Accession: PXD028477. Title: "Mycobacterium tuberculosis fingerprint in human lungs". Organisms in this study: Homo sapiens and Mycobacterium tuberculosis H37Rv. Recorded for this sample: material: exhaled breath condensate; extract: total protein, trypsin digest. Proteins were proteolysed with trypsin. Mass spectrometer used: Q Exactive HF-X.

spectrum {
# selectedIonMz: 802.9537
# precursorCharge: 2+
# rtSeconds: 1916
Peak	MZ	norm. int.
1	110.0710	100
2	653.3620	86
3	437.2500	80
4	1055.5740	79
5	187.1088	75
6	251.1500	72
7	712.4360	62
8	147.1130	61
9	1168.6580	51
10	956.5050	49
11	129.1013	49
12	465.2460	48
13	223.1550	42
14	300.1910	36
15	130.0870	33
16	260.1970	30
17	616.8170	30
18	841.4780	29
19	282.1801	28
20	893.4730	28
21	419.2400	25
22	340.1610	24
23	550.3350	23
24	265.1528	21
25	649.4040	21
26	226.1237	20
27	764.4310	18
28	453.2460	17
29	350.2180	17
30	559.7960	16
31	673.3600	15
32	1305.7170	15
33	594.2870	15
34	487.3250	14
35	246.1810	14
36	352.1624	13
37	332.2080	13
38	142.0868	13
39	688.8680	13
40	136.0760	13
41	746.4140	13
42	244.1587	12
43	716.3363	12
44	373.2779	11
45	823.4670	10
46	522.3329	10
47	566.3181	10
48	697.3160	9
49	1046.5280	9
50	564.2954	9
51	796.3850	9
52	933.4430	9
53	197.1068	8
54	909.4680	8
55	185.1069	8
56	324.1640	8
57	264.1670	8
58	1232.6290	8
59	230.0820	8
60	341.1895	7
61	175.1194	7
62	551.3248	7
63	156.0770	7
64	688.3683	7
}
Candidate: LK[Carboxymethyl]HLVDEPQNLIK - moderate, 75%; or none of these - very weak, 25%
Neutral mass: 1603.893 Da
Ion assignments: 110.0710 [imm(H)], 653.3620 [y11++], 437.2500 [b3+], 1055.5740 [y9+], 251.1500 [int(HL)], 712.4360 [y6+], 147.1130 [y1+], 1168.6580 [y10+], 956.5050 [y8+], 129.1013 [y1-H2O+], 465.2460 [int(HLVD)], 223.1550 [int(HL-CO)], 300.1910 [b2+], 130.0870 [y1-NH3+], 260.1970 [y2+], 616.8170 [b10++], 841.4780 [y7+], 282.1801 [b2-H2O+], 893.4730 [b7+], 419.2400 [b3-H2O+], 340.1610 [int(PQN)], 550.3350 [b4+], 649.4040 [b5+], 764.4310 [b6+], 453.2460 [int(PQNL)], 350.2180 [int(HLV)], 559.7960 [b9++], 673.3600 [b11++], 1305.7170 [y11+], 487.3250 [y4+], 746.4140 [y12++], 373.2779 [y3+], 823.4670 [y7-H2O+], 324.1640 [int(K[Carboxymethyl]H)], 1232.6290 [b10+]